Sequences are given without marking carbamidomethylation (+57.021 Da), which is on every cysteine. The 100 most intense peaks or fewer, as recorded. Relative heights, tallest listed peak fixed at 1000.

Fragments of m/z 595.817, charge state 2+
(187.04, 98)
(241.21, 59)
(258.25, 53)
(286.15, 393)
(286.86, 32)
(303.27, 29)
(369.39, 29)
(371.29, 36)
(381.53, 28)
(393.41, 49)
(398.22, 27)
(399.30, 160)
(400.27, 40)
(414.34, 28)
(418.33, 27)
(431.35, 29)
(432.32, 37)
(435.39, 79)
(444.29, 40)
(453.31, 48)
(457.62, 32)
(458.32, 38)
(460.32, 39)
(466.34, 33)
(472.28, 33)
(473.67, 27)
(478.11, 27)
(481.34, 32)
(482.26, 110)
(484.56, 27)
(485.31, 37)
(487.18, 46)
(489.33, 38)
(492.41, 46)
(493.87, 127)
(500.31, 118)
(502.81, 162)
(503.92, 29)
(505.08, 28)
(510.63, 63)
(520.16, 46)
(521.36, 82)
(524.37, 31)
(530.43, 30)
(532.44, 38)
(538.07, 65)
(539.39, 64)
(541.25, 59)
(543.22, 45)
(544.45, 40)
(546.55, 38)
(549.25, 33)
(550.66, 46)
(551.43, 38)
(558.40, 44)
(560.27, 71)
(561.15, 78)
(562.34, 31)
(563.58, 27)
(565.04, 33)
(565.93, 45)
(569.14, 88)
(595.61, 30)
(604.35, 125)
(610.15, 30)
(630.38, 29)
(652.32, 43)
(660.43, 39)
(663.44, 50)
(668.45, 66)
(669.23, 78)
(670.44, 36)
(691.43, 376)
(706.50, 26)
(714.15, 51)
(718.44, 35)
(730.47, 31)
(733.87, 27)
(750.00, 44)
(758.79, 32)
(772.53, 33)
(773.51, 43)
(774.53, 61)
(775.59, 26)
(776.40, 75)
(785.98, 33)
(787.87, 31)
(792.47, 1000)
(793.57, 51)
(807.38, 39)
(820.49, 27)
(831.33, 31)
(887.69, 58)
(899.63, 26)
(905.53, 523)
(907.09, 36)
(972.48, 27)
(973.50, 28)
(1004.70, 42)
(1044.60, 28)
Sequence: DAVITSN(deam)GTLAK (98%)
Monoisotopic mass: 1189.6190 Da
Stretches of unproven order: D1-A2, T9-L10
Fragment annotation:
- 792.47: y8
- 905.53: y9
- 286.15: b3
- 691.43: y7
- 502.81: y10^2
- 399.30: b4
- 493.87: y10-H2O^2
- 604.35: y6
- 500.31: b5
- 482.26: b5-H2O
- 187.04: b2
- 258.25: a3
- 793.57: y8 isotope
- 1004.70: y10
- 400.27: b4 isotope
- 489.33: y5
- 432.32: y4
- 371.29: a4
- 973.50: b10
- 414.34: y4-H2O
- 1044.60: b11

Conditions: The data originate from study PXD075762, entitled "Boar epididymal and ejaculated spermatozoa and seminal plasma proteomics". Organism: Sus scrofa domesticus. Conditions of this sample: strain: Pietrain; material: ejaculated spermatozoa; health: mature fertile; fraction: gel band 3; extract: SDS extraction, SDS-PAGE in-gel tryptic digest. Proteins were proteolysed with trypsin. Run on LTQ Orbitrap Velos, fragmented with CID. Fragment m/z values are accurate only to about 0.5.